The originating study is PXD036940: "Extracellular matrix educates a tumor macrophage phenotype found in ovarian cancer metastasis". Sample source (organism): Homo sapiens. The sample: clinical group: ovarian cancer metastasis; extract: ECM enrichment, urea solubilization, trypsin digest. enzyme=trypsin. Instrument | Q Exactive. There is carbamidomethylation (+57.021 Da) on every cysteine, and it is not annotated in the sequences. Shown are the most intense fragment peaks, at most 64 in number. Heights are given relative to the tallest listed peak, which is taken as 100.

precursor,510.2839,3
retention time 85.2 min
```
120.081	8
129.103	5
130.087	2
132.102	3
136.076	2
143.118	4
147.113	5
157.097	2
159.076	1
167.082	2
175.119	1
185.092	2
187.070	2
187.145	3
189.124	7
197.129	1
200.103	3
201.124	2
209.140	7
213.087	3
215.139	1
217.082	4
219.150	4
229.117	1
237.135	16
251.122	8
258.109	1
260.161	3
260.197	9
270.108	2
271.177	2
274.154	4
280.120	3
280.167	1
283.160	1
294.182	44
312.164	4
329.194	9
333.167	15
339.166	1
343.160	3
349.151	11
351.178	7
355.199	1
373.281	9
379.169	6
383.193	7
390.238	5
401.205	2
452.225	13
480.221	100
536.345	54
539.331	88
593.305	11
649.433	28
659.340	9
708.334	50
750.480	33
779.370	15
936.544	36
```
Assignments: 147.113 [y1], 260.197 [y2], 373.281 [y3], 187.145 [y3^2], 536.345 [y4], 649.433 [y5], 750.480 [y6], 936.544 [y8], 237.135 [b2], 351.178 [b3], 480.221 [b4], 593.305 [b5], 708.334 [b6], 779.370 [b7], 129.103 [y1-H2O], 130.087 [y1-NH3], 260.161 [y4-NH3^2], 333.167 [b3-H2O], 209.140 [a2], 452.225 [a4], 159.076 [internal-N(deam)A-CO], 187.070 [internal-N(deam)A], 197.129 [internal-TI-H2O], 201.124 [internal-IN(deam)-CO], 215.139 [internal-TI], 229.117 [internal-IN(deam)], 343.160 [internal-VNE], 390.238 [internal-IYL], 401.205 [internal-IN(deam)AT], 136.076 [immonium Y]
Peptide: HVNEIN(deam)ATIYLLK (high)
Modified residues: deamidation on N6 | Elemental formula: C70H113N17O21 | Mass error: +0.1 ppm | Matched intensity: 64% | Backbone bonds with an ion: 11 of 12 | Protein: Laminin subunit alpha-4 (LAMA4, Q16363) | Species: Homo sapiens | Neutral mass: 1527.830 Da